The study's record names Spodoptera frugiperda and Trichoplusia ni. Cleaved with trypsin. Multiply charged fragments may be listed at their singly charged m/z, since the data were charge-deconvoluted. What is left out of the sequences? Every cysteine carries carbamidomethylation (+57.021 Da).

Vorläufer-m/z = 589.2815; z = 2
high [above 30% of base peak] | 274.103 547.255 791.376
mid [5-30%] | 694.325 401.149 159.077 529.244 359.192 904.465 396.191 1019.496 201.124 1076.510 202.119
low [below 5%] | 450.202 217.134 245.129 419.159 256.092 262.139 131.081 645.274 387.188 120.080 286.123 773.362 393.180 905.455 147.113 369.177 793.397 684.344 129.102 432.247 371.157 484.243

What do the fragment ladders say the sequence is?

The precursor ion at m/z 589.2815 carries charge 2+, so its neutral mass is 1176.548 Da.

The y-ion series, read from the C-terminus, with a start of 19.018 (water plus a proton):
y1 147.113: +128.095 = K
y2 262.139: +115.026 = D
y3 393.180: +131.041 = M
y4 450.202: +57.022 = G
y5 547.255: +97.053 = P
y6 694.325: +147.070 = F
y7 791.376: +97.051 = P
y8 904.465: +113.089 = L/I
y9 1019.496: +115.031 = D
y10 1076.510: +57.014 = G
Delta (MH+ - last y): 101.05 = T

For the b series, read from the N-terminus and start from a proton (1.007):
b2 159.077: +158.070 = a mass that would fit A + S, or G + T
b3 274.103: +115.026 = D
b4 387.188: +113.085 = L/I
b5 484.243: +97.055 = P

Matched to TGDLPFPGMDK, 1176.549 Da calc. The mass differences alone cannot distinguish L from I.

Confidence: 99%
Peaks accounted for: 274.103: b3, 547.255: y5, 791.376: y7, 694.325: y6, 401.149: internal PGMD, 159.077: b2, 529.244: y5-H2O, 359.192: a4, 904.465: y8, 396.191: y7 2+, 1019.496: y9, 1076.510: y10, 450.202: y4, 217.134: internal PF-CO, 245.129: internal PF, 256.092: b3-H2O, 262.139: y2, 131.081: a2, 645.274: internal PFPGMD, 387.188: b4, 120.080: F immonium, 286.123: internal PGM, 773.362: y7-H2O, 393.180: y3, 147.113: y1, 369.177: b4-H2O, 129.102: y1-H2O, 484.243: b5